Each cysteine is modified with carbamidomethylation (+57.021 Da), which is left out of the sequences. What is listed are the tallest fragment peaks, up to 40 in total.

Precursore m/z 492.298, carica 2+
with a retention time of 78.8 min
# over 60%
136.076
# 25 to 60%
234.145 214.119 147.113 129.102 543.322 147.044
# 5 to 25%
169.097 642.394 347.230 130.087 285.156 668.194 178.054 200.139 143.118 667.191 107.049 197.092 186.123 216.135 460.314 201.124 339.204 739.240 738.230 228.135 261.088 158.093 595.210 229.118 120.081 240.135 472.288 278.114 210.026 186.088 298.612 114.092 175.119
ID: LDIVALPSR, good
PTMs: none
Formula: C44H78N12O13
Explained intensity: 14%
Backbone bonds with an ion: 5 of 8
Precursor neutral mass: 982.581 Da
Matched peaks: y1-NH3 158.09; y1 175.12; a2 201.12; y4-NH3^2 228.14; b2 229.12; y4 472.29; y5 543.32; y6 642.39

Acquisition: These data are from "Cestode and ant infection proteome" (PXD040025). Species of origin: Temnothorax nylanderi. The sample was digested using trypsin. Acquisition details: instrument Q Exactive HF, fragmentation HCD.